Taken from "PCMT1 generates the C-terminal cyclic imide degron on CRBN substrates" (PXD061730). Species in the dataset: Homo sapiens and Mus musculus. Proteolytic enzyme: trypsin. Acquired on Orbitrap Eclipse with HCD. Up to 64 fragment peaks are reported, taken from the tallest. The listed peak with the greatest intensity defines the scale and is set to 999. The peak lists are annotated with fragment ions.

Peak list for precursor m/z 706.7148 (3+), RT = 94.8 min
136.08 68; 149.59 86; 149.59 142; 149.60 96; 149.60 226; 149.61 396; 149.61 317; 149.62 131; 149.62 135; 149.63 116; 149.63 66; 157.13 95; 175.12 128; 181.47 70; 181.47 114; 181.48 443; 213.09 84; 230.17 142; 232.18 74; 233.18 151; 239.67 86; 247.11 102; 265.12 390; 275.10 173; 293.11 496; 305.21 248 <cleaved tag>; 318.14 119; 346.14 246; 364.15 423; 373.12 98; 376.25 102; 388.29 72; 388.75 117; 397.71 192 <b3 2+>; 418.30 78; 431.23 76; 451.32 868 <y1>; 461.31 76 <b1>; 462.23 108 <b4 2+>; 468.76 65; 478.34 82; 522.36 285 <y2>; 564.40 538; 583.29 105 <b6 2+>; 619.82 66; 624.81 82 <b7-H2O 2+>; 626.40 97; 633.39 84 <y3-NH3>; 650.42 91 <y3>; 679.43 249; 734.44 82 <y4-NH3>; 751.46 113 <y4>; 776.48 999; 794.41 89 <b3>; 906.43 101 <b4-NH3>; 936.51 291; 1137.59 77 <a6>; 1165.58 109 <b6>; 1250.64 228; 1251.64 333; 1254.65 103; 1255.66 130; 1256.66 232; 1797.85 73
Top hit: [TMTpro]-RW[Dioxidation]DELETTTQAK[TMTpro]
P(correct): 90%
Alternative assignments: none
Modified residues: a TMTpro tag on the N-terminus, dioxidation on W2 and a TMTpro tag on K12
Molecular formula: C79[13C]14H150N20[15N]4O31
Calculated monoisotopic mass: 2117.1250 Da
Precursor error: -1.1 ppm
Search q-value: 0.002
Neutral mass: 2117.123 Da